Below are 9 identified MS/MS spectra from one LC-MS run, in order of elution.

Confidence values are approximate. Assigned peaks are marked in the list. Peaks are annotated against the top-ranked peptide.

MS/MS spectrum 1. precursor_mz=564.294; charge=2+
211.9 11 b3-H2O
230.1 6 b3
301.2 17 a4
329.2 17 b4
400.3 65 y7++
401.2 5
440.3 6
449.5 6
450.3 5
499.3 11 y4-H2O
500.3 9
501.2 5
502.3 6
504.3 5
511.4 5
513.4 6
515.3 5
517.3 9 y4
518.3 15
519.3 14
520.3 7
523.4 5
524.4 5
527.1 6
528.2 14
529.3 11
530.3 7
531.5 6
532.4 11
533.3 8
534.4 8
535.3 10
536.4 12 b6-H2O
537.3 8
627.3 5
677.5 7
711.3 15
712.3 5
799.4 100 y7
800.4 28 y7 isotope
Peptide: ASAVPQGDVQR 90%
Calculated monoisotopic mass: 1126.5731 Da
Precursor neutral mass: 1126.573 Da
Stretches of unproven order: A1-A3, P5-G7, D8-R11

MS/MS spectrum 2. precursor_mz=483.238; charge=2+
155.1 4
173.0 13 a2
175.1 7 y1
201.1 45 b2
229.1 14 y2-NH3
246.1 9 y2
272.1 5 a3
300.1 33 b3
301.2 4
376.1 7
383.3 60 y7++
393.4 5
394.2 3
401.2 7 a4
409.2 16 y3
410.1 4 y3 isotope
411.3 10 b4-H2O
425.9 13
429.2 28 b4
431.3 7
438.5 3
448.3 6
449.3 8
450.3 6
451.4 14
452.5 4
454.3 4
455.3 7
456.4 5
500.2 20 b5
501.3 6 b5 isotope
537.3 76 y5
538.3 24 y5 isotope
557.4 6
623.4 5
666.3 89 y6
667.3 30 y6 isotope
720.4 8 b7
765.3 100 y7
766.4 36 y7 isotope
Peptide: AEVEAGYAR 99%
Calculated monoisotopic mass: 964.4614 Da
Protein: Flagellar attachment zone protein 1 conserved domain-containing protein (TCDM_05004, V5AZQ0)
Residues: 924-932
Precursor neutral mass: 964.461 Da
Stretches of unproven order: A1-E2

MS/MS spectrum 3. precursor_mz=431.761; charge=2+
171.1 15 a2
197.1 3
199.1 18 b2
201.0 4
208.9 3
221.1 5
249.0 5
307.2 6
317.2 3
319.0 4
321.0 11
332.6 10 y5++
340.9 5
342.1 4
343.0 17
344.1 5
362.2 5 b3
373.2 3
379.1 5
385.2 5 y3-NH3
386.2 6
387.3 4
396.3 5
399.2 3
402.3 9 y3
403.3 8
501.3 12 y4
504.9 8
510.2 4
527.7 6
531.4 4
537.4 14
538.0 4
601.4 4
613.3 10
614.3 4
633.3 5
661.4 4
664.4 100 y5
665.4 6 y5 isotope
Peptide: VVYVNLR 90%
Calculated monoisotopic mass: 861.5072 Da
Protein: Amidase domain-containing protein (TCDM_03869, V5BS79)
Residues: 368-374
Precursor neutral mass: 861.507 Da
Stretches of unproven order: N5-R7

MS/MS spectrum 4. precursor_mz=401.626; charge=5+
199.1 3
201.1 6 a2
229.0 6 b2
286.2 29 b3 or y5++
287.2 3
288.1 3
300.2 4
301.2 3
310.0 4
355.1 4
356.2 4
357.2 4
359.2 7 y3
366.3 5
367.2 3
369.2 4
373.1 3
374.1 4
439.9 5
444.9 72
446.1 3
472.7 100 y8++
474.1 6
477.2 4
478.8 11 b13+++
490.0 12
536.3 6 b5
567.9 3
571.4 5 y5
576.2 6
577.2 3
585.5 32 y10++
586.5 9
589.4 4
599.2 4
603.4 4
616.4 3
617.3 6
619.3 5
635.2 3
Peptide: VEGLHVTVPQHVHPDVLK 99%
Calculated monoisotopic mass: 2003.0952 Da
Protein: Putative 2-aminoethylphosphonate:pyruvateaminotransferase-likeprotein,putative (TCDM_03984, V5DIW5)
Residues: 365-382
Precursor neutral mass: 2003.094 Da
Stretches of unproven order: V1-E2, G3-H5, V6-V8, P9-Q10, H11-H13, P14-D15, V16-K18

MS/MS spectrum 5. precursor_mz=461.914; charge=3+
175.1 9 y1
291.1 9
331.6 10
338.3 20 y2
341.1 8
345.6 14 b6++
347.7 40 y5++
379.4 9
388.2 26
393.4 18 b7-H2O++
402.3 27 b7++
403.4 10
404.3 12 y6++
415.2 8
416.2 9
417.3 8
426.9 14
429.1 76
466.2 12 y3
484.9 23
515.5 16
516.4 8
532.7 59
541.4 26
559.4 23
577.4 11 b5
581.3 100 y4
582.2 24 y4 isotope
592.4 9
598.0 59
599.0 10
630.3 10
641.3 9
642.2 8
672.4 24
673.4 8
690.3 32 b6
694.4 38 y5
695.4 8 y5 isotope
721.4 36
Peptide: EKGYVLLDQYR 99%
Calculated monoisotopic mass: 1382.7194 Da
Precursor neutral mass: 1382.720 Da
Stretches of unproven order: E1-V5

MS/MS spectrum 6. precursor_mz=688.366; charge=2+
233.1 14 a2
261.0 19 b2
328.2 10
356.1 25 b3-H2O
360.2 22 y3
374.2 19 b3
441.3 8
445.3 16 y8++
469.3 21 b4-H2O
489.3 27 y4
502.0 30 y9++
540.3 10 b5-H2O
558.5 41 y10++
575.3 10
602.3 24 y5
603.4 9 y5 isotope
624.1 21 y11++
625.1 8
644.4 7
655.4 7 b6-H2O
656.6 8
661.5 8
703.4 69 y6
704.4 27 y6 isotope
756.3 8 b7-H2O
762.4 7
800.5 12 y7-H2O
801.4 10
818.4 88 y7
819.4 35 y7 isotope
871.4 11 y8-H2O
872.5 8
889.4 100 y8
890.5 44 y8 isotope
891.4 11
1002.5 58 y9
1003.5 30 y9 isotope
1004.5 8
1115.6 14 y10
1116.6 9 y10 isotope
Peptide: EMILADTLEGRK 99%
Calculated monoisotopic mass: 1374.7177 Da
Protein: pyruvate, phosphate dikinase (TCDM_00696, V5BBD4)
Residues: 603-614
Precursor neutral mass: 1374.717 Da
Stretches of unproven order: G10-K12

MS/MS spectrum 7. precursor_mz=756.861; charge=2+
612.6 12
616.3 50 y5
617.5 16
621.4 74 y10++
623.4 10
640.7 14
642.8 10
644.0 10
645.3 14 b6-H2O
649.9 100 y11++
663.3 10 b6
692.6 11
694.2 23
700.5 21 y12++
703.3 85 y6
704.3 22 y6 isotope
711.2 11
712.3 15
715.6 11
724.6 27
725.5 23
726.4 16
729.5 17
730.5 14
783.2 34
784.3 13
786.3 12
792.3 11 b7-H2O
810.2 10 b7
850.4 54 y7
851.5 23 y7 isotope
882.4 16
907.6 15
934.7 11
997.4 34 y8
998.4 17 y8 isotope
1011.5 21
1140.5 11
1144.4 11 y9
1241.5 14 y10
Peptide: LTGPFFM[Oxidation]SPTNER 99%
Calculated monoisotopic mass: 1511.7079 Da
Protein: Saccharopine dehydrogenase (TCDM_13603, V5AMR3)
Residues: 133-145
Precursor neutral mass: 1511.707 Da
Stretches of unproven order: P9-R13

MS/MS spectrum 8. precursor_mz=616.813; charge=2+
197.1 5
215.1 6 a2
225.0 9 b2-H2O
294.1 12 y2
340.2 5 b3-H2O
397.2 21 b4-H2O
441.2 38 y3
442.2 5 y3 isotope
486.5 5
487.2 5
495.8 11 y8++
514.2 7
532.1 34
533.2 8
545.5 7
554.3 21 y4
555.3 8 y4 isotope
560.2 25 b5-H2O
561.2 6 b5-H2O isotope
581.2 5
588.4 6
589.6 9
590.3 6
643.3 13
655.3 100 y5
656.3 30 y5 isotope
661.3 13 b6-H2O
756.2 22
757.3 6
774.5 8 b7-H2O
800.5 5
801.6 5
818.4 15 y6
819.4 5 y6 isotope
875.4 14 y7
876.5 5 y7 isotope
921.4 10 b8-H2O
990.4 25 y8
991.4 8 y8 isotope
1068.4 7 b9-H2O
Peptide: ELDGYTLFFK 99%
Calculated monoisotopic mass: 1231.6125 Da
Protein: Uncharacterized protein (C4B63_63g33, A0A2V2V3Z6)
Residues: 167-176
Precursor neutral mass: 1231.611 Da
Stretches of unproven order: E1-L2, F9-K10

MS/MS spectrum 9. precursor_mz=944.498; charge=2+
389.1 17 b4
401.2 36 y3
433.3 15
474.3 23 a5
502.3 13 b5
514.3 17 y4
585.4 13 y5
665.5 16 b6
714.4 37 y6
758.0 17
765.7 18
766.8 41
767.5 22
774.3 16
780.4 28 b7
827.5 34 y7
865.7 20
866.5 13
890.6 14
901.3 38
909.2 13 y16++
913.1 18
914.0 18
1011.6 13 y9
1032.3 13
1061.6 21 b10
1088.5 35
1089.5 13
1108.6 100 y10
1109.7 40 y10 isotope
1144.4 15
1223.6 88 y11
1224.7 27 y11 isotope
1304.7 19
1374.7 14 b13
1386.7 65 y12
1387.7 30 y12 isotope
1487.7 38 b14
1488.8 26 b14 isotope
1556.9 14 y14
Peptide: AIM[Oxidation]GLYDPALLEALPER 99%
Calculated monoisotopic mass: 1886.9812 Da
Protein: Phosphatidylserine synthase (TCDM_06750, V5DC50)
Residues: 168-184
Precursor neutral mass: 1886.981 Da
Stretches of unproven order: I2-M3, A9-L10, P15-R17

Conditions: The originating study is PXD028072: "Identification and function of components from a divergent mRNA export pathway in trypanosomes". The sample material stems from Trypanosoma cruzi Dm28c. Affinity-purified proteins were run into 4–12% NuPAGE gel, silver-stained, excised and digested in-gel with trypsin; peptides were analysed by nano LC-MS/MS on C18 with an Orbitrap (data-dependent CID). Recorded for this sample: strain: Dm28c; genotype: wild type. For digestion, trypsin was used. Instrument for these spectra: LTQ Orbitrap XL ETD. Fragment masses are of low resolution, good to about 0.5 m/z.